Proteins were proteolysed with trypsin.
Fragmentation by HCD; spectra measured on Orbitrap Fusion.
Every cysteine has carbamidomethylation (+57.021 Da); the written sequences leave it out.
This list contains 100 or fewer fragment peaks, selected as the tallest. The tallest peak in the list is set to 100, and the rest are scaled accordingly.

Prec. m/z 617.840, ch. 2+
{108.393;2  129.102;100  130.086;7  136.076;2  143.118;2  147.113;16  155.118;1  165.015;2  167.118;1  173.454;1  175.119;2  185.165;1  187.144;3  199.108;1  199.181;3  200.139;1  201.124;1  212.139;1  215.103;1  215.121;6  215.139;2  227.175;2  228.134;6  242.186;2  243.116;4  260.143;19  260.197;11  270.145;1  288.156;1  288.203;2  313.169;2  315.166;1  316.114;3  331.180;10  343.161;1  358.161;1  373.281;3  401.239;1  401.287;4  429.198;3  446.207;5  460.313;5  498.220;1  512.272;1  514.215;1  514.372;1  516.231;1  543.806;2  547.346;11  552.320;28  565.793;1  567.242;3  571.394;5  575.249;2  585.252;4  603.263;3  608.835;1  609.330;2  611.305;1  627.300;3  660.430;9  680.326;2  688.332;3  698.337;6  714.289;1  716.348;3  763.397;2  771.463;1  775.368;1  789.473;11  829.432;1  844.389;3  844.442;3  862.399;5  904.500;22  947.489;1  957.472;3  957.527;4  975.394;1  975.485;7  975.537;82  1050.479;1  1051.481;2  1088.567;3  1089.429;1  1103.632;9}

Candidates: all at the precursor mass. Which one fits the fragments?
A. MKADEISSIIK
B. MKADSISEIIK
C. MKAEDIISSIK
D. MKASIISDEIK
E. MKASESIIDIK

The answer is MKADEISSIIK, option A.

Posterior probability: 99%
Peaks accounted for: y1-H2O at 129.10; y1-NH3 at 130.09; y1 at 147.11; int(II-CO) at 199.18; int(KA) at 200.14; int(IS) at 201.12; int(II) at 227.18; y2-H2O at 242.19; b2-NH3 at 243.12; b2 at 260.14; y2 at 260.20; int(ISS-H2O) at 270.15; int(ISS) at 288.16; b3-H2O at 313.17; int(KAD) at 315.17; int(ADE) at 316.11; b3 at 331.18; int(DEI) at 358.16; y3 at 373.28; int(ISSI) at 401.24; int(ADEI) at 429.20; b4 at 446.21; y4 at 460.31; y10-NH3++ at 543.81; y5 at 547.35; y10++ at 552.32; b5 at 575.25; parent-H2O++ at 608.84; parent-NH3++ at 609.33; y6 at 660.43; b6 at 688.33; y7-H2O at 771.46; b7 at 775.37; y7 at 789.47; b8-H2O at 844.39; b8 at 862.40; y8 at 904.50; a9 at 947.49; b9-H2O at 957.47; y9-H2O at 957.53; b9 at 975.49; y9 at 975.54; b10 at 1088.57; y10 at 1103.63